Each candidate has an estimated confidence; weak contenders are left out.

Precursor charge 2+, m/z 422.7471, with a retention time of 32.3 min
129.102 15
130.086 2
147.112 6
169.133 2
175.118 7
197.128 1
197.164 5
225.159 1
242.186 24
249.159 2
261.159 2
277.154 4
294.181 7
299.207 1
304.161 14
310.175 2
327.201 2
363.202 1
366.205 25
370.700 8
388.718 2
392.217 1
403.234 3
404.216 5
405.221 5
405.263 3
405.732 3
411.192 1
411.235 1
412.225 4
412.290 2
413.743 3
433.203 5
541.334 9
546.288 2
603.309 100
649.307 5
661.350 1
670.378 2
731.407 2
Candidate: LKGLEER, weak; or IKGIEER, weak
Neutral mass: 843.480 Da
Marked peaks for the first candidate: 175.12 is y1; 225.16 is b2-NH3; 242.19 is b2; 299.21 is b3; 304.16 is y2; 366.21 is y6 2+; 412.29 is b4; 413.74 is p-H2O 2+; 433.20 is y3; 541.33 is b5; 546.29 is y4; 603.31 is y5; 670.38 is b6; 731.41 is y6

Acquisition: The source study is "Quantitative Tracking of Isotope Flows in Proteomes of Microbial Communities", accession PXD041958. Protease for the digest: trypsin. Spectra were recorded on LTQ Orbitrap Velos using CID fragmentation.